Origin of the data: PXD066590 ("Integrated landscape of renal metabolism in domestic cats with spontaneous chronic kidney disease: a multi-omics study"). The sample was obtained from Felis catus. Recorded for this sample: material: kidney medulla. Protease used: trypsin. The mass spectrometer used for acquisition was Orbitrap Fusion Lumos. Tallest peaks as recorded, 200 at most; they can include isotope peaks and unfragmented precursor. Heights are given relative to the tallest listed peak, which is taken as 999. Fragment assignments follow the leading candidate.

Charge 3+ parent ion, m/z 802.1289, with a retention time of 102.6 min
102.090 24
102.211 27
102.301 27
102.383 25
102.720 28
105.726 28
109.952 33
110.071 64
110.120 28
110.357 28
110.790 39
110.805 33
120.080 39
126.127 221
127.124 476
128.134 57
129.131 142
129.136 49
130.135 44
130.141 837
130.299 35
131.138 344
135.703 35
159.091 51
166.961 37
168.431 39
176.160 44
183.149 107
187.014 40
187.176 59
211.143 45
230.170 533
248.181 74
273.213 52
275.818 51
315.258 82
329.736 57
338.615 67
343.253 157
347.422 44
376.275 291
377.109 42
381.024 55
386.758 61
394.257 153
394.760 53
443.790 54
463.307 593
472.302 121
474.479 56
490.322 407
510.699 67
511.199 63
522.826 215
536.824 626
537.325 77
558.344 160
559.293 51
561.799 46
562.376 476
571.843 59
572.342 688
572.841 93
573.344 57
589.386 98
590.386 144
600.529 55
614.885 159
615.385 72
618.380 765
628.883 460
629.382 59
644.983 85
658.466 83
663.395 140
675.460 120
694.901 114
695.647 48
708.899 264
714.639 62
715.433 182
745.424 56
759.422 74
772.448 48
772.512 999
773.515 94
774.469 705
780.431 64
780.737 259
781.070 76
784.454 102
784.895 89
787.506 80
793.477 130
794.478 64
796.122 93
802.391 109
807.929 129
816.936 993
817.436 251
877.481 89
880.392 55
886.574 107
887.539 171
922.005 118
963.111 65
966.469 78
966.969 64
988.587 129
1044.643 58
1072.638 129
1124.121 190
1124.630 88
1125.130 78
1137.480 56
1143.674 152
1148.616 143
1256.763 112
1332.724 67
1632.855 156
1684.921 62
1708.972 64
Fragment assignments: y1 (376.28) | y2 (463.31) | y3 (562.38) | y4 (675.46) | y5 (772.51) | y5(2+) (386.76) | y6 (887.54) | y7 (988.59) | y8 (1148.62) | b2 (658.47) | b2(2+) (329.74) | b3 (787.51) | b3(2+) (394.26) | b4 (886.57) | b4(2+) (443.79) | b5(2+) (472.30) | b6 (1072.64) | b6(2+) (536.82) | b7 (1143.67) | b7(2+) (572.34) | b8 (1256.76) | b8(2+) (628.88) | b9(2+) (708.90) | b10(2+) (759.42) | b11 (1632.86) | b11(2+) (816.94) | b13(2+) (922.01) | b11-H2O(2+) (807.93) | a1 (273.21) | a6 (1044.64) | p-H2O(3+) (796.12) | int. PL-CO (183.15) | int. PL (211.14) | int. C[+57.0215]TD (377.11) | intact tag (230.17) | tag reporter (126.13) | tag reporter (127.12) | tag reporter (128.13) | tag reporter (129.13) | tag reporter (129.14) | tag reporter (130.14) | tag reporter (130.14) | tag reporter (131.14) | b3(2+)+i (394.76) | b6(2+)+i (537.33) | b7(2+)+i (572.84) | b7(2+)+2i (573.34) | b8(2+)+i (629.38) | y5+i (773.52) | b11(2+)+i (817.44)
Peptide matches:
1. [+229.1629]-AK[+229.1629]EVGEALC[+57.0215]TDPLVSK[+229.1629] (99%)
Modified residues: a TMT 6/10/11-plex tag on the N-terminus, a TMT 6/10/11-plex tag on K2, carbamidomethylation on C9 and a TMT 6/10/11-plex tag on K16 | Elemental formula: C97[13C]12H185N22[15N]3O32S | Monoisotopic mass: 2403.3652 Da | Intensity explained: 62% | Bond coverage: 14 of 15 | Protein: Succinate-semialdehyde dehydrogenase (ALDH5A1, A0ABI7ZDB1) | Position in protein: 252-267 | Taxon: Felis catus | Residues the ladder does not order: A1-K2